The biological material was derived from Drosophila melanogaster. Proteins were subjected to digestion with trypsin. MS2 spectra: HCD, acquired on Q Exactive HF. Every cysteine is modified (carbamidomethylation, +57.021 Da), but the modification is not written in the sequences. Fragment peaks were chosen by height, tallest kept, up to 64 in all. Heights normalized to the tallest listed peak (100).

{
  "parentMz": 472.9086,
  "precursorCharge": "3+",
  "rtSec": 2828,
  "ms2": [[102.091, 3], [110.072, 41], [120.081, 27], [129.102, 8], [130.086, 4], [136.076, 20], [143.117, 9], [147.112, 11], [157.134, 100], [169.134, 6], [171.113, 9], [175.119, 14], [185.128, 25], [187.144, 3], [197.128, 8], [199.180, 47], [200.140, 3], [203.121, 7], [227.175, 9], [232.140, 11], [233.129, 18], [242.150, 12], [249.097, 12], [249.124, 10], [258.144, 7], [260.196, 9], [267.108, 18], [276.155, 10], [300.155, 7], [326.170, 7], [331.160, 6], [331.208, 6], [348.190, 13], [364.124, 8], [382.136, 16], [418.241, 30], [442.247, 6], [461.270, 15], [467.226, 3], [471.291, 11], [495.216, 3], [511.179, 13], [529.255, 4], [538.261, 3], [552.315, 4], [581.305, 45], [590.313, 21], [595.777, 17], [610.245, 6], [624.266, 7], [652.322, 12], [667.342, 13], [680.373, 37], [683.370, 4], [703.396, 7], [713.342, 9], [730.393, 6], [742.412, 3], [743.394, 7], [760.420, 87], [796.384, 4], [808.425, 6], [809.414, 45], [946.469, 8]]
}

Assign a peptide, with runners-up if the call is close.
LLDEHQ[Deamidated]VYSVGR
Estimated probability: 98%

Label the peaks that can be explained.
199.180 [a2]; 581.305 [y5]; 809.414 [y7]; 110.072 [imm. H]; 680.373 [y6]; 418.241 [y4]; 136.076 [imm. Y]; 595.777 [y10++]; 382.136 [DEH internal]; 175.119 [y1]; 511.179 [DEHQ[Deamidated] internal]; 652.322 [y11++]; 232.140 [y2]; 227.175 [b2]; 364.124 [DEH-H2O internal]; 946.469 [y8]; 331.208 [y3]; 529.255 [y9-H2O++]; 538.261 [y9++]; 495.216 [LDEH internal]

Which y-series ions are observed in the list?
y1, y2, y3, y4, y5, y6, y7, y8, y9, y10 and y11.

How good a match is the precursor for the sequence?
With a calculated m/z of 472.9088, the error comes to -0.4 ppm.

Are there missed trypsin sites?
Missed cleavages: none.